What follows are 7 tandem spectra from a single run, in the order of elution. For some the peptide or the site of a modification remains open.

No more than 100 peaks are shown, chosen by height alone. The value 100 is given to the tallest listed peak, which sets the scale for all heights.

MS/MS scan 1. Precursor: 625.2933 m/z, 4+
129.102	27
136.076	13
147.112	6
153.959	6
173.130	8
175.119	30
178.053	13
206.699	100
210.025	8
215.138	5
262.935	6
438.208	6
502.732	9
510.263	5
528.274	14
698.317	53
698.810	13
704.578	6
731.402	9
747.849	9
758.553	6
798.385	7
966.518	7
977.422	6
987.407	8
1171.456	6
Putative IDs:
1) KNPSTPMM[Oxidation]TVYLDEEHRYDR: 50%
2) KNPSTPM[Oxidation]MTVYLDEEHRYDR: 40%
The site of the modification is ambiguous.
From protein: DNA-directed RNA polymerase subunit Rpo1C (rpo1C, Q8U0M5)
Annotated peaks (top candidate):
136.076 Y immonium
175.119 y1
438.208 y6++
502.732 b9++
510.263 b5-H2O
528.274 b5
698.317 y10++
747.849 b13++
798.385 y12++
977.422 y15-NH3++
987.407 b9-NH3

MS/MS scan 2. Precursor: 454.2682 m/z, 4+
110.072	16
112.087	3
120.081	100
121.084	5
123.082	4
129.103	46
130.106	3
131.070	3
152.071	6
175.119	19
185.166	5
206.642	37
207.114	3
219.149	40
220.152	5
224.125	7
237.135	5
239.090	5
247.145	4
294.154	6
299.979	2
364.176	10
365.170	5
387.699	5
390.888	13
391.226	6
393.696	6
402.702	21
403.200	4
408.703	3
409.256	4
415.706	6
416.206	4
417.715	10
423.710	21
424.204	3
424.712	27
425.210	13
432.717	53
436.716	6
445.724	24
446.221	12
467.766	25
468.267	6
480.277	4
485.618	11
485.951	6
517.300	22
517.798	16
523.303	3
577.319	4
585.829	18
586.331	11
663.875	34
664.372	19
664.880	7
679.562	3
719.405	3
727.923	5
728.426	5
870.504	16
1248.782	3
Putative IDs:
1) FVLKGVHVSFANALRR: 90%
Formula: C84H136N26O19
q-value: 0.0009
From protein: DNA-directed RNA polymerase subunit Rpo3 (rpo3, Q8U0E4)
Annotated peaks:
110.072 H immonium
112.087 R-NH3 immonium
120.081 F immonium
121.084 F immonium isotope
175.119 y1
219.149 a2
220.152 a2 isotope
237.135 VH internal
247.145 b2
294.154 GVH internal
390.888 y10+++
391.226 y10+++ isotope
467.766 y8++
468.267 y8++ isotope
485.618 y13+++
485.951 y13+++ isotope
517.300 y9++
517.798 y9++ isotope
577.319 y10-NH3++
585.829 y10++
586.331 y10++ isotope
663.875 y12++
664.372 y12++ isotope
719.405 y13-NH3++
727.923 y13++
728.426 y13++ isotope

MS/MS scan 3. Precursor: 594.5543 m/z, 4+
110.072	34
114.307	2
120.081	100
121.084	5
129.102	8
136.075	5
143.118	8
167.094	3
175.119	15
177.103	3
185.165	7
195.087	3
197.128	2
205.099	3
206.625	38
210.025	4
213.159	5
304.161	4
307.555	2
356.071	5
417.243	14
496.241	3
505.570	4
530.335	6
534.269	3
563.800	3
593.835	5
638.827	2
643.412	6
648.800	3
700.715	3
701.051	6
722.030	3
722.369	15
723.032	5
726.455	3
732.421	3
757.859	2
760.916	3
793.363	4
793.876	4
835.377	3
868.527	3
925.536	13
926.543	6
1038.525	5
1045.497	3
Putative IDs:
1) FGEM[Oxidation]ERDVLVGHGAAM[Oxidation]LLIER: 90%
Formula: C102H167N29O32S2
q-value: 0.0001
From protein: DNA-directed RNA polymerase subunit beta (PF1564, Q8U0M3)
Annotated peaks:
110.072 H immonium
120.081 F immonium
121.084 F immonium isotope
167.094 GH-CO internal
175.119 y1
177.103 a2
185.165 VL-CO internal
195.087 GH internal
205.099 b2
213.159 VL internal
304.161 y2
417.243 y3
505.570 b14+++
530.335 y4
563.800 y10++
643.412 y5
757.859 b14++
793.363 b15++
868.527 y8-CH4SO

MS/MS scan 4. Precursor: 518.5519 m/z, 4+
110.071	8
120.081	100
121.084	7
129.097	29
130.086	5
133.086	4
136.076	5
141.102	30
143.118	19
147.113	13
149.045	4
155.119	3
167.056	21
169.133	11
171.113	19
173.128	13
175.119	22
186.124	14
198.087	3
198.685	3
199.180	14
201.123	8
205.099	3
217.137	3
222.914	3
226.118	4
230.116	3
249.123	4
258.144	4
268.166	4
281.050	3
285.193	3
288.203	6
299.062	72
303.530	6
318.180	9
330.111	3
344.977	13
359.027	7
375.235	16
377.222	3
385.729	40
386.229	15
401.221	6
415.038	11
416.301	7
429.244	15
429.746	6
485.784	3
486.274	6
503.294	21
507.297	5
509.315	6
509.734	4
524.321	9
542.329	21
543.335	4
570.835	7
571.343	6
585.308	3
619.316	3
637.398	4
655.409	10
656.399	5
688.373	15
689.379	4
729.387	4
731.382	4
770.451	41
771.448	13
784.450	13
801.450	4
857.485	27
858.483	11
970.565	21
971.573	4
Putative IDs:
1) GKILNITQM[Oxidation]AALLGQQSIR: 90%
Formula: C89H159N27O27S
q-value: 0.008
Annotated peaks:
141.102 b3-H2O++
175.119 y1
186.124 b2
288.203 y2
375.235 y3
503.294 y4
688.373 y6
689.379 y6 isotope

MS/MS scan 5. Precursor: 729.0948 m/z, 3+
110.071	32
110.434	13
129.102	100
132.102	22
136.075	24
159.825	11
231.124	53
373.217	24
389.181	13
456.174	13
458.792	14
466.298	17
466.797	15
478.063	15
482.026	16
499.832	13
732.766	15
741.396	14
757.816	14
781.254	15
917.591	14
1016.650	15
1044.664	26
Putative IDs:
1) KHISRPLVLPGGEDKILEAL: 60%
2) other: 40%
Annotated peaks:
110.071 H immonium
132.102 y1
466.298 b8++
466.797 b8++ isotope
1044.664 b9

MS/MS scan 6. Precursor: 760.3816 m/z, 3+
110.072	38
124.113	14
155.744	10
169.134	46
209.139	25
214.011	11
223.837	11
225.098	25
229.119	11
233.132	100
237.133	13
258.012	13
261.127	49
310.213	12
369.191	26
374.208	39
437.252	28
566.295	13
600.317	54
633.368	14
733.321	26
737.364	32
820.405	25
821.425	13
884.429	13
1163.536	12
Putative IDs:
1) M[Oxidation]LLSHVELIDDIM[Oxidation]HYRVY: 90%
Formula: C102H159N25O30S2
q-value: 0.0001
From protein: DNA-directed RNA polymerase subunit Rpo10 (rpo10, P60292)
Annotated peaks:
110.072 H immonium
209.139 HV-CO internal
225.098 SH internal
229.119 VE internal
233.132 a2
237.133 HV internal
261.127 b2
310.213 b3-CH4SO
369.191 y5++
374.208 b3
437.252 y3
600.317 y4
633.368 b6-CH4SO
737.364 y5

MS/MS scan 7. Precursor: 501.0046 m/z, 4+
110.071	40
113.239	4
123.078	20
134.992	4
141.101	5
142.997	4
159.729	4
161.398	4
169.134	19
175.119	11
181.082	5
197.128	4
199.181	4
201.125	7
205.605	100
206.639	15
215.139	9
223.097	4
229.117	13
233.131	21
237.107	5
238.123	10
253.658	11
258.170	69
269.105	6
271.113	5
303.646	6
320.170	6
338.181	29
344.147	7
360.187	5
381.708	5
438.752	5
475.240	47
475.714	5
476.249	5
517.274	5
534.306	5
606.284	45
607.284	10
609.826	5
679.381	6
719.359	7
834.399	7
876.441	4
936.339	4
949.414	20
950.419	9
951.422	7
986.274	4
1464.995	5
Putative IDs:
1) M[Oxidation]LLSHVELIDDIMHYR: 90%
Formula: C88H141N23O26S2
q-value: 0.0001
From protein: DNA-directed RNA polymerase subunit Rpo10 (rpo10, P60292)
Annotated peaks:
110.071 H immonium
175.119 y1
197.128 b2-CH4SO
233.131 a2
238.123 y3++
303.646 y4++
320.170 y2-H2O
338.181 y2
344.147 IDD internal
360.187 y5++
475.240 y3
534.306 b5-CH4SO
606.284 y4
607.284 y4 isotope
719.359 y5
834.399 y6
949.414 y7
950.419 y7 isotope
951.422 y7 2nd isotope

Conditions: Species of origin: Pyrococcus furiosus. Structure-function study of archaeal RNA polymerase and Spt4/5 in Pyrococcus furiosus. Affinity purification-mass spectrometry compared His-tagged RNA polymerase (rpoD-tagged strain) pulldowns with a His-tag-only control strain to identify interacting proteins, four replicates each. Experimental condition: material: His-tag affinity eluate from cell lysate; genotype: His-tagged rpoD (RNA polymerase subunit D); treatment: pulldown bait: His-tagged RNA polymerase; time: 12 hours growth; medium: half-strength SME with yeast extract, peptone, pyruvate; setting: 95 °C, anaerobic. Protein digestion was performed with trypsin. Mass spectrometer: Q Exactive HF.